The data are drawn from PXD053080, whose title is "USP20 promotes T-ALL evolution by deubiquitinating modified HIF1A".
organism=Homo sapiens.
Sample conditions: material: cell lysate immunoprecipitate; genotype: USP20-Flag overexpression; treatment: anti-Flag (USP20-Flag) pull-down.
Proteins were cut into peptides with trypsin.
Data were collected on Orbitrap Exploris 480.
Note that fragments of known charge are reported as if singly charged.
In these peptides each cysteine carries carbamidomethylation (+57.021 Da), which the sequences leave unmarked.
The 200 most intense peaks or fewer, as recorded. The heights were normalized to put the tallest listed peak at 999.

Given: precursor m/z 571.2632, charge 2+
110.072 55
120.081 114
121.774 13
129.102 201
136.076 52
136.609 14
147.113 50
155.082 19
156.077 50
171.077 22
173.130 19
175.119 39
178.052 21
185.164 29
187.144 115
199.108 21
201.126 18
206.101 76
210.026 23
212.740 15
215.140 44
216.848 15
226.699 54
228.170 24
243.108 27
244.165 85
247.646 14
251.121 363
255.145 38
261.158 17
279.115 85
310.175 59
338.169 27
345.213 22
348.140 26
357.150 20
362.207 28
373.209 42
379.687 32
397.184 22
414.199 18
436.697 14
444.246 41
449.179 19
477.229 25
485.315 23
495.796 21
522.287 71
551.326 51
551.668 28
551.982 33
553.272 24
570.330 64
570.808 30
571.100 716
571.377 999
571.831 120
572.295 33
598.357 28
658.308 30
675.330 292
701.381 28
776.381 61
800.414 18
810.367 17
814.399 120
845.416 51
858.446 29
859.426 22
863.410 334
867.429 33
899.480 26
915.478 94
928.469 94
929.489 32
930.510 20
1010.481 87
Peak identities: 147.113 [y1 +K], 362.207 [y3 +NT], 477.229 [y4 +D], 675.330 [y6 +PT], 338.169 [y6²⁺], 776.381 [y7 +T], 863.410 [y8 +S], 1010.481 [y9 +F], 279.115 [b2 +MF], 129.102 [y1-H2O], 658.308 [y6-NH3], 379.687 [y7-H2O²⁺], 348.140 [b3-H2O], 449.179 [b4-H2O], 251.121 [a2], 199.108 [internal-TP], 120.081 [imm(F)]
Potential peptides:
  MFSTPTDNTK (confidence 0.99)
Modifications: none
Elemental formula: C48H76N12O18S
Monoisotopic mass: 1140.5121 Da
Precursor error: -0.2 ppm
Cleavages seen: 7 of 9
Protein match: SCY1-like protein 2 (SCYL2, Q6P3W7)
Position in protein: 757-766
Measured neutral mass: 1140.512 Da
Order taken from the database: P5-T6, N8-T9